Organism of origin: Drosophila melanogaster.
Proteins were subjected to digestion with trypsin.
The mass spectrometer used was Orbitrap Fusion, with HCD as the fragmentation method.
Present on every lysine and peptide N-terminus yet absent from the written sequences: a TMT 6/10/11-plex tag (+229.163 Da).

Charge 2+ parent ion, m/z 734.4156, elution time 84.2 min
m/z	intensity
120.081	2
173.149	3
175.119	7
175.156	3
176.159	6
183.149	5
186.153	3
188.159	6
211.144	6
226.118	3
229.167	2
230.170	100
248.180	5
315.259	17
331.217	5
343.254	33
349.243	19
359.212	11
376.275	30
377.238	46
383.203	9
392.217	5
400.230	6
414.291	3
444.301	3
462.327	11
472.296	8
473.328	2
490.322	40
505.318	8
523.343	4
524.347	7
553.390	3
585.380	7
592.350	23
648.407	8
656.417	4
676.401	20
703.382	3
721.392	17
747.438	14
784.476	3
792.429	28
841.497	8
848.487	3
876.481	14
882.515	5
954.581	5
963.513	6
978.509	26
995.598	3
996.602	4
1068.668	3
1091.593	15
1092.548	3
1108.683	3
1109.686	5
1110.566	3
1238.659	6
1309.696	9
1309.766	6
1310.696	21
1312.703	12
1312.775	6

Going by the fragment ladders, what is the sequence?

Charge 2+ and m/z 734.4156 put the neutral mass of the precursor at 1466.817 Da.

Starting from water plus a proton (19.018), the y series reads from the C-terminus:
y1 376.275: +357.257 = K(+229.16)
y2 505.318: +129.043 = E
y3 592.350: +87.032 = S
y4 721.392: +129.042 = E
y5 792.429: +71.037 = A
y6 978.509: +186.080 = W
y7 1091.593: +113.084 = L/I
Last y ion to whole peptide (MH+): 376.23 = F with the terminal +229.16

b ions read from the N-terminal end; the starting point is a proton (1.007):
b1 377.238: +376.231 = F with the terminal +229.16
b2 490.322: +113.084 = L/I
b3 676.401: +186.079 = W
b4 747.438: +71.037 = A
b5 876.481: +129.043 = E
b6 963.513: +87.032 = S
b7 1092.548: +129.035 = E
Last b -> MH+ - H2O (whole peptide): 357.27 = K(+229.16)

The matched peptide reads FLWAESEK and has a calculated mass of 1466.818 Da. The ladders do not distinguish L from I.

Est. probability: 99%
Matched peaks:
imm. F	120.081
tag ion	230.170
a1	349.243
y1	376.275
b1	377.238
a2	462.327
b2	490.322
y2	505.318
y3	592.350
a3	648.407
b3	676.401
y4-H2O	703.382
y4	721.392
b4	747.438
y5	792.429
a5	848.487
b5	876.481
b6	963.513
y6	978.509
y7	1091.593
b7	1092.548